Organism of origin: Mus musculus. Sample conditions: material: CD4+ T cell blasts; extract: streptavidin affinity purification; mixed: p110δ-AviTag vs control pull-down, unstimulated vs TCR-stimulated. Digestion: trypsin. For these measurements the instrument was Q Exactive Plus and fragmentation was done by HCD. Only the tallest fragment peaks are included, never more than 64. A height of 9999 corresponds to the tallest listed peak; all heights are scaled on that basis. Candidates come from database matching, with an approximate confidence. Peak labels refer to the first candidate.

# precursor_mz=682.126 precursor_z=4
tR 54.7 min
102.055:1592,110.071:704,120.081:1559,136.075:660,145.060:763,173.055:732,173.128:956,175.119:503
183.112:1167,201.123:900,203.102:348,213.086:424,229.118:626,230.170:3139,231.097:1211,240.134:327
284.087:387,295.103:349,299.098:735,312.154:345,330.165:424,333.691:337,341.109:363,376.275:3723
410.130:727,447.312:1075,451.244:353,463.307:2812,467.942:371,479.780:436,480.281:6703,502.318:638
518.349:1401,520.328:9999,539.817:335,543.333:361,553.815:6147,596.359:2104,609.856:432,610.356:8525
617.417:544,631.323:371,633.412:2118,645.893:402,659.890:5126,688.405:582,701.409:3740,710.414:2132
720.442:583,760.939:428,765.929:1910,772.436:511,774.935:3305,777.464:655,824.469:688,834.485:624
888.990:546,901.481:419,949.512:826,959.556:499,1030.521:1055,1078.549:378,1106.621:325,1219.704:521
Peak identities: y1 376.275; y2 463.307; y3 520.328; y4 633.412; y5 720.442; y6 777.464; y7 834.485; y8 949.512; y9 1078.549; b5 959.556; b5^2 480.281; b6 1106.621; b6^2 553.815; b7 1219.704; b7^2 610.356; b8^2 659.890; b9^2 710.414; b10^2 774.935; b11^2 824.469; b12^2 888.990; y3-18 502.318; b9-18^2 701.409; b10-18^2 765.929; int GS 145.060; int N[+0.9840]G 173.055; int VT-28 173.128; int VT-18 183.112; int VT 201.123; int TE-28 203.102; int TE-18 213.086; int EV 229.118; int TE 231.097; int VTE-18 312.154; int VTE 330.165; E immonium 102.055; F immonium 120.081; tag ion 230.170
Call: [+229.1629]-EK[+229.1629]GADFLVTEVEN[+0.9840]GGSLGSK[+229.1629] (confidence 95%)
Modified residues: a TMT 6/10/11-plex tag on the N-terminus, a TMT 6/10/11-plex tag on K2, deamidation on N13 and a TMT 6/10/11-plex tag on K20 | Molecular formula: C111[13C]12H200N25[15N]3O40 | Intensity explained: 82% | Bond coverage: 15 of 19 | From protein: Pyruvate kinase PKM (Pkm, P52480) | Organism: Mus musculus | Observed mass: 2724.475 Da | Residues whose order the peaks leave open: E1-D5